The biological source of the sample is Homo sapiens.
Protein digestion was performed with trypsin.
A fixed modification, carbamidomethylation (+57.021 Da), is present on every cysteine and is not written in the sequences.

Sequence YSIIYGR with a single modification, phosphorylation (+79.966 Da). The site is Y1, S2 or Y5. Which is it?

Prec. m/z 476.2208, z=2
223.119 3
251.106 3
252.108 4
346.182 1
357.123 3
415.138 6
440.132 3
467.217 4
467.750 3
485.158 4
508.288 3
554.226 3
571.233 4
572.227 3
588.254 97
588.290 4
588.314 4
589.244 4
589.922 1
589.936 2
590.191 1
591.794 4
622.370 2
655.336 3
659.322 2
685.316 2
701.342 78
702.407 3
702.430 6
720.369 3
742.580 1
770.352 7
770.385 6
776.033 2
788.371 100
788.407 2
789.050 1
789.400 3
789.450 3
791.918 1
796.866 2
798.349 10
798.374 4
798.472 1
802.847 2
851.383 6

b2 at 251.106, y4 at 588.254 and y5 at 701.342 will fit Y5 but will not fit S2. Checked against y4 at 588.254, y5 at 701.342 and y6 at 788.371: Y5 fits, no fit for Y1. Y5 carries the modification: YSIIY[Phospho]GR.

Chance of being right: 85%
Peaks accounted for: b2 251.106, b3-H2O 346.182, internal IY[Phospho] 357.123, precursor-H2O^2 467.217, y4-NH3 571.233, y4 588.254, y5 701.342, y6-H2O 770.352, y6 788.371